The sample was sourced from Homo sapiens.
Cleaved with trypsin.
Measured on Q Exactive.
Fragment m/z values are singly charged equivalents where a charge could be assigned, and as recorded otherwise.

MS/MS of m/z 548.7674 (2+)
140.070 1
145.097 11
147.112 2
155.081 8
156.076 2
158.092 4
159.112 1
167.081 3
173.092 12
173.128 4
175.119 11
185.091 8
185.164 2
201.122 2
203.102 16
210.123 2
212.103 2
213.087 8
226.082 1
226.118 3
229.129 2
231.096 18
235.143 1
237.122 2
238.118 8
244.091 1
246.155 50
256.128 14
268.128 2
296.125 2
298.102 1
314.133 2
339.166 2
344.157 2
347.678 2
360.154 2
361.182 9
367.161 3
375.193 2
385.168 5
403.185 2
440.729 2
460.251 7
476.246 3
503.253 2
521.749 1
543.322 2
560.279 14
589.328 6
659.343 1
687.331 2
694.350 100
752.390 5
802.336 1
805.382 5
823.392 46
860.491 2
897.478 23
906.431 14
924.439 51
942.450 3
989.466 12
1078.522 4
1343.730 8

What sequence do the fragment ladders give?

The precursor, m/z 548.7674 with charge state 2+, has neutral mass 1095.520 Da.

y series, read from the C-terminus, beginning at water plus a proton (19.018):
y1 175.119: +156.101 = R
y2 246.155: +71.036 = A
y3 361.182: +115.027 = D
y4 460.251: +99.069 = V
y6 694.350: +234.099 = tentatively A + Y, or F + S, or H + P, order unknown
y7 823.392: +129.042 = E
y8 924.439: +101.047 = T
From the last y ion up to MH+: 172.09 = tentatively A + T, order unknown

From the N-terminus, the b series, with one proton (1.007) as its origin:
b2 173.092: +172.085 = tentatively A + T, order unknown
b4 403.185: +230.093 = tentatively E + T, or M + V, order unknown

These singly charged ions give only part of the sequence: [172.085]TE[234.099]VDAR.

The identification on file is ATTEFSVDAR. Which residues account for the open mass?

AT weighs 172.085, for the gap of 172.085.
FS weighs 234.100, for the gap of 234.099.
Total: 1095.520 Da calculated, 1095.520 Da from the precursor.

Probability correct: 99%
Ion assignments:
  694.35 y6
  924.44 y8
  246.16 y2
  823.39 y7
  231.10 int(TE)
  203.10 int(TT)
  906.43 y8-18
  256.13 b3-18
  173.09 b2
  175.12 y1
  145.10 a2
  361.18 y3
  213.09 int(TE-18)
  155.08 b2-18
  185.09 int(TT-18)
  460.25 y4
  385.17 b4-18
  805.38 y7-18
  158.09 y1-17
  339.17 y6-17(2+)
  229.13 y2-17
  344.16 y3-17
  403.19 b4
  347.68 y6(2+)